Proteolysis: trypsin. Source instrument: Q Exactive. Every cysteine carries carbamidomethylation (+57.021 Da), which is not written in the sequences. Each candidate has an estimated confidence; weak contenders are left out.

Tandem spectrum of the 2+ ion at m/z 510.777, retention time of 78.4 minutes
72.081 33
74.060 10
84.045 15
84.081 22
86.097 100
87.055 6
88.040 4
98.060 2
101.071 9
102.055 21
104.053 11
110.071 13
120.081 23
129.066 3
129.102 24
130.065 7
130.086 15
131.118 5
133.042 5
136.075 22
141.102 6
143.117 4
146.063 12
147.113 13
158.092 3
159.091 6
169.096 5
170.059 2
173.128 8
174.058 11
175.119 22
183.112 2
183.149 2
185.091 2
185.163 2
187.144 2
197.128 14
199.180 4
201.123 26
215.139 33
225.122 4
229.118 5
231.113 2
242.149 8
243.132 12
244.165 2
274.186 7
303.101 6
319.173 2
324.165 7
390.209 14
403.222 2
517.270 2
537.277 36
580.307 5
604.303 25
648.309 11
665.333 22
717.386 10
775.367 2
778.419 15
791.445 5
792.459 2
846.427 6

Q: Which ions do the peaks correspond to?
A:
- immonium L/I, 86.097
- y5, 537.277
- a2, 215.139
- immonium F, 120.081
- y1, 175.119
- y6, 665.333
- a1, 102.055
- y7, 778.419
- immonium E-H2O, 84.045
- y4, 390.209
- b2, 243.132
- y6-NH3, 648.309
- immonium Q, 101.071
- LQ internal, 242.149
- y6-H2O++, 324.165
- b8, 846.427
- b2-H2O, 225.122
- y1-NH3, 158.092
- y3, 319.173

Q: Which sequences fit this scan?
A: ELLQFASGR, almost certain